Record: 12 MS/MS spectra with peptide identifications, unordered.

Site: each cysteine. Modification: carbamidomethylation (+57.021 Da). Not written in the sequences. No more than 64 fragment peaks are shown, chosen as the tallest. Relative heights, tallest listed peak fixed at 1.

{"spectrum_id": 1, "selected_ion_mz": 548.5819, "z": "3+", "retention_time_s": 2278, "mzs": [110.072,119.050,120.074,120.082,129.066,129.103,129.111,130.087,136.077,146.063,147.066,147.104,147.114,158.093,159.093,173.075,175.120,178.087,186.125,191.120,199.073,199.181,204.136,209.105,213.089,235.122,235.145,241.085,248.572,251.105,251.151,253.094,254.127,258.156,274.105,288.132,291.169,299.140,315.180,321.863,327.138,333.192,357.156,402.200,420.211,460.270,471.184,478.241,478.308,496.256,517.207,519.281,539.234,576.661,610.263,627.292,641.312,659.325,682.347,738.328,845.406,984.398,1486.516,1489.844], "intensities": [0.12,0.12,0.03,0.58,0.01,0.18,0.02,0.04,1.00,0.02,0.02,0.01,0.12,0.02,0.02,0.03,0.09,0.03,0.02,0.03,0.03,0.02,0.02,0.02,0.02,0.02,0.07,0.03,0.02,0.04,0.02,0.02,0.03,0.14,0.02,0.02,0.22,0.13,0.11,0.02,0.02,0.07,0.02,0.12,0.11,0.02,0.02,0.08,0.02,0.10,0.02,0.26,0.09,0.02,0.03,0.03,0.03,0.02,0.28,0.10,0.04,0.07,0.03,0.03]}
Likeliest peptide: YSESAGGFYYVESGK
Conf.: firm, 99%
Formula: C75H102N16O26
Precursor mass error: +5.3 ppm
Explained intensity: 63%
Species: Homo sapiens
Fragment annotation:
147.114 → y1
204.136 → y2
291.169 → y3
420.211 → y4
519.281 → y5
682.347 → y6
845.406 → y7
251.105 → b2
129.103 → y1-H2O
130.087 → y1-NH3
186.125 → y2-H2O
402.200 → y4-H2O
129.066 → internal-AG
274.105 → internal-ESG
299.140 → internal-YY-CO
327.138 → internal-YY
120.082 → imm(F)
136.077 → imm(Y)

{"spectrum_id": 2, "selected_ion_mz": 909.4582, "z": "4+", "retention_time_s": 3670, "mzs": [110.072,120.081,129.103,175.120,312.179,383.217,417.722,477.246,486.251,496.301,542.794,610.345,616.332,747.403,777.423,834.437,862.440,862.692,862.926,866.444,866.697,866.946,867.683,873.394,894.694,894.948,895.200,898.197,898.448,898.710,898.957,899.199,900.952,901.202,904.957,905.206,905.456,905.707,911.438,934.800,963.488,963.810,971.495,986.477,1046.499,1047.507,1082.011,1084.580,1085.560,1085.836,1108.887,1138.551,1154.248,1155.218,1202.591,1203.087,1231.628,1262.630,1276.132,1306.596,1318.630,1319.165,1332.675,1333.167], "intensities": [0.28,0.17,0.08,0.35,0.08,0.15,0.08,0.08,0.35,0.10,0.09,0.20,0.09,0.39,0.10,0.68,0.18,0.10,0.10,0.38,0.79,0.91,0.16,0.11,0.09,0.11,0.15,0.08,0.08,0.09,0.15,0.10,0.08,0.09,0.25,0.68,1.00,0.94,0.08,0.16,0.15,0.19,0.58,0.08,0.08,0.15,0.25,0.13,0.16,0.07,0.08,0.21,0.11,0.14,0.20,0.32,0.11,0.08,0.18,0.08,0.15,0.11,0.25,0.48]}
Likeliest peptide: GDQAFTEREAAEIMRDIGTAIQFLHSHNIAHR
Conf.: good, 90%
Formula: C156H244N50O49S
Precursor mass error: +4.9 ppm
Explained intensity: 77%
Species: Homo sapiens
Fragment annotation:
175.120 → y1
312.179 → y2
383.217 → y3
496.301 → y4
610.345 → y5
747.403 → y6
834.437 → y7
417.722 → y7^2
971.495 → y8
486.251 → y8^2
1084.580 → y9
542.794 → y9^2
616.332 → y10^2
777.423 → y20^3
866.444 → y30^4
895.200 → y31^4
1046.499 → b19^2
1082.011 → b20^2
1138.551 → b21^2
1202.591 → b22^2
1276.132 → b23^2
1332.675 → b24^2
1154.248 → b31^3
477.246 → y8-H2O^2
904.957 → precursor-H2O^4
905.206 → precursor-NH3^4
110.072 → imm(H)
120.081 → imm(F)
866.697 → y30^4 isotope
866.946 → y30^4 2nd isotope
905.456 → precursor-NH3^4 isotope
905.707 → precursor-NH3^4 2nd isotope
1203.087 → b22^2 isotope
1333.167 → b24^2 isotope

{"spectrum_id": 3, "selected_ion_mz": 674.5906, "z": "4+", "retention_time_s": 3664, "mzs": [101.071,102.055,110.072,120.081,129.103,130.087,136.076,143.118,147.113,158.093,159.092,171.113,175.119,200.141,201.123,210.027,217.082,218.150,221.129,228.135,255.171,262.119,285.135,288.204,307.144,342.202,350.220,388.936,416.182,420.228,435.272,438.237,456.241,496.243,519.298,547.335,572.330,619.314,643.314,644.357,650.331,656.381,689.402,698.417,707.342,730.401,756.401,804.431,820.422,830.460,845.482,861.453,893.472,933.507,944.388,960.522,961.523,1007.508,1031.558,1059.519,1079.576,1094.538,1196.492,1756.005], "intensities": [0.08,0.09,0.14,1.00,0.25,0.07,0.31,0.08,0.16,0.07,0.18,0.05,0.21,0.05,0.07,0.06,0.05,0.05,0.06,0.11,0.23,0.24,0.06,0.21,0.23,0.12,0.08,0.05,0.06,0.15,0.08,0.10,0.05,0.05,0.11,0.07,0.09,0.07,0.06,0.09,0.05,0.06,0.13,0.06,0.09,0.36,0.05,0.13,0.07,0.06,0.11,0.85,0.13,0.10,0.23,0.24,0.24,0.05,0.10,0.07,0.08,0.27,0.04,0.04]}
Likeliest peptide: [Acetyl]-HVIPMNPNTDDLFKAVGDGIVLCK
Conf.: good, 90%
Formula: C119H191N31O36S2
Precursor mass error: -6.5 ppm
Explained intensity: 44%
Species: Homo sapiens
Fragment annotation:
147.113 → y1
307.144 → y2
420.228 → y3
519.298 → y4
689.402 → y6
804.431 → y7
861.453 → y8
960.522 → y9
1031.558 → y10
129.103 → y1-H2O
130.087 → y1-NH3
228.135 → internal-AVG
110.072 → imm(H)
120.081 → imm(F)
961.523 → y9 isotope

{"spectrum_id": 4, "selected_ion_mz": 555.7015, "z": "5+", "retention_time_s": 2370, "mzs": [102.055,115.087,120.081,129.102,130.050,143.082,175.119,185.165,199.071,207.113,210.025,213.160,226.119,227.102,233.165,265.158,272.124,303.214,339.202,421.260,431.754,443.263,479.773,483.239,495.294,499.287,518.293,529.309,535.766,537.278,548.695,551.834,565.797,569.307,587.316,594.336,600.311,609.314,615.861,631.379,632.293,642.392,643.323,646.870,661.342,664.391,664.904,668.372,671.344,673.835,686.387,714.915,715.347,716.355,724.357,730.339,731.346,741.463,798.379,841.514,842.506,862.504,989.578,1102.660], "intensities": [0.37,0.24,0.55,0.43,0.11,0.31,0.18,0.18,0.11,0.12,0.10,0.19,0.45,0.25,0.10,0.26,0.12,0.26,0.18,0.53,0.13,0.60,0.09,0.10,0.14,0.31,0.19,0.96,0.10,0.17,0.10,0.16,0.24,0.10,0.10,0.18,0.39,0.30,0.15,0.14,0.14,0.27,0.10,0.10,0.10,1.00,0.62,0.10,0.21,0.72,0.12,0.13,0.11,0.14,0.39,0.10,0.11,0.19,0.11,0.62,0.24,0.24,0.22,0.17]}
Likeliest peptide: KKKIEEAMDGSETPQLFTVLPEKR
Conf.: firm, 99%
Formula: C122H204N32O39S
Precursor mass error: +1.0 ppm
Explained intensity: 63%
Species: Homo sapiens
Fragment annotation:
175.119 → y1
303.214 → y2
529.309 → y4
265.158 → y4^2
642.392 → y5
741.463 → y6
842.506 → y7
989.578 → y8
495.294 → y8^2
1102.660 → y9
551.834 → y9^2
615.861 → y10^2
664.391 → y11^2
443.263 → y11^3
714.915 → y12^2
129.102 → b2^2
479.773 → b8^2
565.797 → b10^2
609.314 → b11^2
673.835 → b12^2
724.357 → b13^2
483.239 → b13^3
600.311 → b11-H2O^2
715.347 → b13-H2O^2
185.165 → internal-VL-CO
213.160 → internal-VL
226.119 → internal-PQ
227.102 → internal-PE
339.202 → internal-PQL
587.316 → internal-PQLFT
686.387 → internal-PQLFTV
102.055 → imm(E)
120.081 → imm(F)

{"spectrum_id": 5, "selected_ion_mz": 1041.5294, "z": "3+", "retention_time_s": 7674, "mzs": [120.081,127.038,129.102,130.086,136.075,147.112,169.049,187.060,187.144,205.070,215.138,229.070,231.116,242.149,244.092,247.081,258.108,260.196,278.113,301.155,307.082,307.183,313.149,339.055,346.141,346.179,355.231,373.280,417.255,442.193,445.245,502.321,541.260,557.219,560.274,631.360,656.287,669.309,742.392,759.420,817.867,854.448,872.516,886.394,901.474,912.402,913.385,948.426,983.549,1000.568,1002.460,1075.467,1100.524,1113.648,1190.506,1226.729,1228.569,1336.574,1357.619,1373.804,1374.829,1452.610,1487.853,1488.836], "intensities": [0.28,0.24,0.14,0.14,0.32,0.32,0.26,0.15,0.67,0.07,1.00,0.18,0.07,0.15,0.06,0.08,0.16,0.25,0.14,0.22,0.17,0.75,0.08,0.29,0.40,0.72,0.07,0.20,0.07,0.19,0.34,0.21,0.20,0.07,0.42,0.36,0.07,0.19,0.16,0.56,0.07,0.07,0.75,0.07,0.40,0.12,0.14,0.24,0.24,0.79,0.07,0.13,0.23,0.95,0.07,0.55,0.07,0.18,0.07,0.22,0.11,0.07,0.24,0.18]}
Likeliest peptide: TLMVDPSQEVQENYNFLLQLQEELLK as its M+1 isotope
Conf.: good, 90%
Formula: C139H221N33O46S
Explained intensity: 76%
Species: Homo sapiens
Fragment annotation:
147.112 → y1
260.196 → y2
373.280 → y3
187.144 → y3^2
502.321 → y4
631.360 → y5
759.420 → y6
872.516 → y7
1000.568 → y8
1113.648 → y9
1226.729 → y10
1373.804 → y11
1487.853 → y12
215.138 → b2
346.179 → b3
445.245 → b4
560.274 → b5
1100.524 → b10
1228.569 → b11
1357.619 → b12
129.102 → y1-H2O
130.086 → y1-NH3
307.183 → y5-H2O^2
742.392 → y6-NH3
983.549 → y8-NH3
417.255 → a4
231.116 → internal-MV
242.149 → internal-LQ
244.092 → internal-EN
258.108 → internal-QE
278.113 → internal-NY
313.149 → internal-PSQ
346.141 → internal-MVD
355.231 → internal-LLQ
442.193 → internal-PSQE
541.260 → internal-PSQEV
120.081 → imm(F)
136.075 → imm(Y)

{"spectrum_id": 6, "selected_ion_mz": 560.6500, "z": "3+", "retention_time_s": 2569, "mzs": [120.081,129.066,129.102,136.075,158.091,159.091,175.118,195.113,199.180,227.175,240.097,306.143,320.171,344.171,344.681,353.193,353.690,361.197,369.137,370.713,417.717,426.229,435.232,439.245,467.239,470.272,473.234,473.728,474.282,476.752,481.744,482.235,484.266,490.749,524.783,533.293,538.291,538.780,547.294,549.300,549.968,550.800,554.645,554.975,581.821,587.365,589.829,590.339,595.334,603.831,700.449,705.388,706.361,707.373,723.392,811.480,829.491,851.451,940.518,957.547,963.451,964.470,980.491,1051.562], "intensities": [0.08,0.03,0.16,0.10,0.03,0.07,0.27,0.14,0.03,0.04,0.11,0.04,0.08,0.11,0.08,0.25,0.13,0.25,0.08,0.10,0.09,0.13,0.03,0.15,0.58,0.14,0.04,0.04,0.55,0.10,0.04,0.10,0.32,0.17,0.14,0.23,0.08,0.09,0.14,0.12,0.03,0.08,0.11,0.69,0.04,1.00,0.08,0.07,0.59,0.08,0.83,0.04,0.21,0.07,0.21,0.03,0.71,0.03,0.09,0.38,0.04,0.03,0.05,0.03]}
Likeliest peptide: RYFKQQEIILWR
Conf.: firm, 99%
Formula: C80H122N22O18
Precursor mass error: -1.5 ppm
Explained intensity: 80%
Species: Homo sapiens
Fragment annotation:
175.118 → y1
361.197 → y2
474.282 → y3
587.365 → y4
700.449 → y5
829.491 → y6
957.547 → y7
320.171 → b2
467.239 → b3
595.334 → b4
723.392 → b5
851.451 → b6
426.229 → b6^2
980.491 → b7
490.749 → b7^2
547.294 → b8^2
603.831 → b9^2
158.091 → y1-NH3
344.171 → y2-NH3
811.480 → y6-H2O
940.518 → y7-NH3
470.272 → y7-H2O^2
705.388 → b5-H2O
706.361 → b5-NH3
353.193 → b5-H2O^2
353.690 → b5-NH3^2
417.717 → b6-NH3^2
481.744 → b7-H2O^2
482.235 → b7-NH3^2
538.291 → b8-H2O^2
538.780 → b8-NH3^2
439.245 → a3
554.645 → precursor-H2O^3
554.975 → precursor-NH3^3
199.180 → internal-II-CO
227.175 → internal-II
120.081 → imm(F)
136.075 → imm(Y)
159.091 → imm(W)

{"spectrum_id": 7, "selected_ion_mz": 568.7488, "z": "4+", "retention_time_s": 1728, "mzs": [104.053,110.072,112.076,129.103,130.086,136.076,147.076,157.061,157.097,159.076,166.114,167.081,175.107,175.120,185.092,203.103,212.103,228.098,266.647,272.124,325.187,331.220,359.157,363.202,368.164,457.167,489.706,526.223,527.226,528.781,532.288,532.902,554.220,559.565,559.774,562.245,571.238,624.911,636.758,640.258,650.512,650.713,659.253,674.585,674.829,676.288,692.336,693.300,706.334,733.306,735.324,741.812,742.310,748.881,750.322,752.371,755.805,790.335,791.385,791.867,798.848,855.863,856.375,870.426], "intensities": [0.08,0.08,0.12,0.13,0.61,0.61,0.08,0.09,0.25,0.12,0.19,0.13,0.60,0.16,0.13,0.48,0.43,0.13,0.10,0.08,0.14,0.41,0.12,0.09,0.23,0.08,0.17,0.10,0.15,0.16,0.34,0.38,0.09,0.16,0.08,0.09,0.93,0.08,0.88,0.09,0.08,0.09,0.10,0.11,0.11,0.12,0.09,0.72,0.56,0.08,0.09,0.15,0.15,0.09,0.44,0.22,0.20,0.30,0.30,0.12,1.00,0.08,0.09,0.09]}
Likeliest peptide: TTSSANNPNLMYQDECDRR
Conf.: firm, 99%
Formula: C89H142N30O36S2
Precursor mass error: +0.7 ppm
Explained intensity: 63%
Species: Homo sapiens
Fragment annotation:
175.120 → y1
331.220 → y2
166.114 → y2^2
735.324 → y5
368.164 → y5^2
489.706 → y7^2
571.238 → y8^2
636.758 → y9^2
693.300 → y10^2
750.322 → y11^2
798.848 → y12^2
532.902 → y12^3
855.863 → y13^2
203.103 → b2
562.245 → b6
676.288 → b7
741.812 → y11-NH3^2
790.335 → y12-NH3^2
185.092 → b2-H2O
272.124 → b3-H2O
359.157 → b4-H2O
175.107 → a2
159.076 → internal-SA
212.103 → internal-NP
325.187 → internal-PNL
104.053 → imm(M)
136.076 → imm(Y)
742.310 → y11-NH3^2 isotope

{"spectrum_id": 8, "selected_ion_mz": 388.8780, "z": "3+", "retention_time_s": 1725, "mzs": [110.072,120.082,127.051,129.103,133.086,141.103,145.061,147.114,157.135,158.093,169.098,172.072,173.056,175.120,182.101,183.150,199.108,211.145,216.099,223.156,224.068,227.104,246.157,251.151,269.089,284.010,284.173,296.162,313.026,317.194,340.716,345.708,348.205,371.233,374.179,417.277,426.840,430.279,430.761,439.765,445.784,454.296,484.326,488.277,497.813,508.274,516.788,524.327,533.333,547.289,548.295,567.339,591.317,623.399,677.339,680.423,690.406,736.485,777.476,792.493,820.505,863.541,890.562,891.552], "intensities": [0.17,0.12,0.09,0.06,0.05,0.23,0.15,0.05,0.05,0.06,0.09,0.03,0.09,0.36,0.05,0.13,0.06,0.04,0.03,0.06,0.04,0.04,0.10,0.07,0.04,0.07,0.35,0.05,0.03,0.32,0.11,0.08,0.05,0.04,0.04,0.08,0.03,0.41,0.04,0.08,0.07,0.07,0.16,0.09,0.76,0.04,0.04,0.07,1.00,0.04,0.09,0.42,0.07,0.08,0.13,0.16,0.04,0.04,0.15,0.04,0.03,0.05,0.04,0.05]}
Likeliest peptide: N[Deamidated]GNTPLHIAAR
Conf.: good, 90%
Could also be: NGN[Deamidated]TPLHIAAR (speculative, 10%)
Formula: C49H81N17O16
Precursor mass error: +6.4 ppm
Explained intensity: 47%
Species: Homo sapiens
Fragment annotation (first sequence):
175.120 → y1
246.157 → y2
317.194 → y3
430.279 → y4
567.339 → y5
284.173 → y5^2
680.423 → y6
340.716 → y6^2
777.476 → y7
439.765 → y8^2
173.056 → b2
158.093 → y1-NH3
430.761 → y8-H2O^2
488.277 → y9-NH3^2
516.788 → y10-NH3^2
269.089 → b3-H2O
145.061 → a2
172.072 → internal-GN
183.150 → internal-PL-CO
199.108 → internal-TP
211.145 → internal-PL
216.099 → internal-NT
223.156 → internal-LH-CO
251.151 → internal-LH
348.205 → internal-PLH
110.072 → imm(H)

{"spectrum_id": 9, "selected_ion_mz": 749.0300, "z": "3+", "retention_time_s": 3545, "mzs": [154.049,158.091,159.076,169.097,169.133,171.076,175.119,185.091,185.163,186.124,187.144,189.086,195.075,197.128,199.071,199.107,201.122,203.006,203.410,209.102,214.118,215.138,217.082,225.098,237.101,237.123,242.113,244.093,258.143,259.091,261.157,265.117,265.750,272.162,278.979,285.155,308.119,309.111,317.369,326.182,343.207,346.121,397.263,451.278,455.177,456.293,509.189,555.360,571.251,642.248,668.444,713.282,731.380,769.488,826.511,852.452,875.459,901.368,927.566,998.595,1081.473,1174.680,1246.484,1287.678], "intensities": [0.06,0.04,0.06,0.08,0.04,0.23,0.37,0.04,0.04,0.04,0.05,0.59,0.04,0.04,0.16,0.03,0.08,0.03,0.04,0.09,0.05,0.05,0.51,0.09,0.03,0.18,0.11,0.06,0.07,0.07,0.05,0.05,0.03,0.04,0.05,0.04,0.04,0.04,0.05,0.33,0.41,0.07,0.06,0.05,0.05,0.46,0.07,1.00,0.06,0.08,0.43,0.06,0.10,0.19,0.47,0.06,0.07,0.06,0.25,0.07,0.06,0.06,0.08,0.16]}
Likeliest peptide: SEESTASHSSQDATGTIVLPAR as its M+1 isotope
Conf.: good, 90%
Formula: C91H150N28O38
Explained intensity: 70%
Species: Homo sapiens
Fragment annotation:
175.119 → y1
343.207 → y3
456.293 → y4
555.360 → y5
668.444 → y6
769.488 → y7
826.511 → y8
927.566 → y9
998.595 → y10
217.082 → b2
346.121 → b3
1246.484 → b12
158.091 → y1-NH3
326.182 → y3-NH3
199.071 → b2-H2O
189.086 → a2
159.076 → internal-AS
169.097 → internal-PA
187.144 → internal-TI-CO
197.128 → internal-TI-H2O
215.138 → internal-TI
225.098 → internal-SH
244.093 → internal-QD
259.091 → internal-EE
272.162 → internal-GTI

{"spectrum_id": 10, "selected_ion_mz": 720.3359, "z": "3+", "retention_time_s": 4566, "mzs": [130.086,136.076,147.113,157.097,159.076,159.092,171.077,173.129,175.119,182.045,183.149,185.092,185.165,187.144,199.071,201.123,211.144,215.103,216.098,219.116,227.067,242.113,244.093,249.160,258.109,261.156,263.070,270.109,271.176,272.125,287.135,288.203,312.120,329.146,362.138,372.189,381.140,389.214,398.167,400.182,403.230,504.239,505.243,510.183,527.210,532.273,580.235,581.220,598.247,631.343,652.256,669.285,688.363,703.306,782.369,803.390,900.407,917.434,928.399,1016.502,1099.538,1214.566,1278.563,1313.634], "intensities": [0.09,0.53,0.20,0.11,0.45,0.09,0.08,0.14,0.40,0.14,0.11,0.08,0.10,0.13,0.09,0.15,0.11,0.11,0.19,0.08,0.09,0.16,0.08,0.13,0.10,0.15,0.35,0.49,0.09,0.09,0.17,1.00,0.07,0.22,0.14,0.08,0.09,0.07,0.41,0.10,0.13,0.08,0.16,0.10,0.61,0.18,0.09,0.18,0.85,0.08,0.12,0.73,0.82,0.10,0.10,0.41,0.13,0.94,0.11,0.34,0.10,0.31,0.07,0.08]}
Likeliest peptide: [Acetyl]-DQQEAALVDMVNDGVEDLR
Conf.: firm, 99%
Formula: C88H143N25O36S
Precursor mass error: +0.5 ppm
Explained intensity: 35%
Species: Homo sapiens
Fragment annotation:
175.119 → y1
288.203 → y2
403.230 → y3
532.273 → y4
631.343 → y5
688.363 → y6
803.390 → y7
917.434 → y8
1016.502 → y9
271.176 → y2-NH3
900.407 → y8-NH3
258.109 → a2
272.125 → internal-EAA
329.146 → internal-QEA
400.182 → internal-QEAA

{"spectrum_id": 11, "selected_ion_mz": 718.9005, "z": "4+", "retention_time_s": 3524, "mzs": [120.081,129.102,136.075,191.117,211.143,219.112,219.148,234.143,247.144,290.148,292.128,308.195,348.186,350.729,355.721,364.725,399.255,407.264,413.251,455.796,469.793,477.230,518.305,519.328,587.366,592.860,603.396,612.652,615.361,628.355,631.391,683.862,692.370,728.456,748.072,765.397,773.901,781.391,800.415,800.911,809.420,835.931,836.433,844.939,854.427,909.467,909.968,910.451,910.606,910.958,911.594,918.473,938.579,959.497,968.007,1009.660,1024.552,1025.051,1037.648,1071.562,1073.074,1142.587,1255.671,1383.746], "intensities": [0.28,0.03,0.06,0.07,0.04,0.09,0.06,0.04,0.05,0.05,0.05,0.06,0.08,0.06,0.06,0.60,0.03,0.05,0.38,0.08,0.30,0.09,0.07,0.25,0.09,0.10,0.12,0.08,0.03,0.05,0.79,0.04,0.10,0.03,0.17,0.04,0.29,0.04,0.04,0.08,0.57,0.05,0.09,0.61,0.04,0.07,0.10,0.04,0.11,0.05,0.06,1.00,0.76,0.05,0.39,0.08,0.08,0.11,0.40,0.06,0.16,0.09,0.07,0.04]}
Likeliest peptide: IRFTLPPLVFAAYQLAFRYKENSK
Conf.: firm, 99%
Formula: C138H210N34O33
Precursor mass error: -2.5 ppm
Explained intensity: 92%
Species: Homo sapiens
Fragment annotation:
234.143 → y2
348.186 → y3
477.230 → y4
1071.562 → y8
1142.587 → y9
1255.671 → y10
1383.746 → y11
692.370 → y11^2
773.901 → y12^2
809.420 → y13^2
844.939 → y14^2
918.473 → y15^2
612.652 → y15^3
968.007 → y16^2
1024.552 → y17^2
1073.074 → y18^2
748.072 → y19^3
518.305 → b4
631.391 → b5
364.725 → b6^2
413.251 → b7^2
938.579 → b8
469.793 → b8^2
1037.648 → b9
519.328 → b9^2
592.860 → b10^2
129.102 → y1-H2O
683.862 → y11-NH3^2
800.415 → y13-H2O^2
800.911 → y13-NH3^2
835.931 → y14-H2O^2
836.433 → y14-NH3^2
909.467 → y15-H2O^2
909.968 → y15-NH3^2
959.497 → y16-NH3^2
355.721 → b6-H2O^2
603.396 → a5
191.117 → internal-FA-CO
211.143 → internal-LP
219.112 → internal-FA
219.148 → internal-VF-CO
247.144 → internal-VF
290.148 → internal-FAA
292.128 → internal-YQ
308.195 → internal-LPP
407.264 → internal-PPLV
120.081 → imm(F)
136.075 → imm(Y)
1025.051 → y17^2 isotope

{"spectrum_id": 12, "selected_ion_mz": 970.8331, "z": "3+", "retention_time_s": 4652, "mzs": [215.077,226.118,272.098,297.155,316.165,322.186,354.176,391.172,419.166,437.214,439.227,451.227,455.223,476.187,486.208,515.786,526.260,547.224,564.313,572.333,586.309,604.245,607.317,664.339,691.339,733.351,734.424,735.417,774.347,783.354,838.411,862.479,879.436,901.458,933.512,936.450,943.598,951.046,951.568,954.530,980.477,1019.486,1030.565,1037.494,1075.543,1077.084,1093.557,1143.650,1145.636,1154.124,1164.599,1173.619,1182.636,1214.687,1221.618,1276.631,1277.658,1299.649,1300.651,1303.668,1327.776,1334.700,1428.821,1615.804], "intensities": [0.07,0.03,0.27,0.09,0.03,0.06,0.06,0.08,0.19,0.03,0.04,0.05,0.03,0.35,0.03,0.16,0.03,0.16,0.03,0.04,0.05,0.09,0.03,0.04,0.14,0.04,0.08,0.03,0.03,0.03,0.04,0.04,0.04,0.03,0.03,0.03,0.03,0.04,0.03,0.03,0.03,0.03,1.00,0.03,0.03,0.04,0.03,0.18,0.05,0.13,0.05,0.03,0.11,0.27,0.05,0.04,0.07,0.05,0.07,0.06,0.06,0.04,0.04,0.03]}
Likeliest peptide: [Carbamyl]-GGGGFGAGPGPGGLQSGQTIALPAQGLIEFR
Conf.: firm, 99%
Formula: C128H200N38O40
Precursor mass error: -0.3 ppm
Explained intensity: 71%
Species: Homo sapiens
Fragment annotation:
322.186 → y2
451.227 → y3
226.118 → y3^2
564.313 → y4
734.424 → y6
862.479 → y7
933.512 → y8
1030.565 → y9
515.786 → y9^2
1143.650 → y10
572.333 → y10^2
1214.687 → y11
1327.776 → y12
1428.821 → y13
1077.084 → y21^2
1154.124 → y23^2
1182.636 → y24^2
215.077 → b3
272.098 → b4
419.166 → b5
476.187 → b6
547.224 → b7
604.245 → b8
1173.619 → y24-H2O^2
391.172 → a5
297.155 → internal-PAQ
354.176 → internal-PAQG

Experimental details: In terms of species, the sample is from Homo sapiens. Enzyme: trypsin. Spectra were acquired by HCD fragmentation.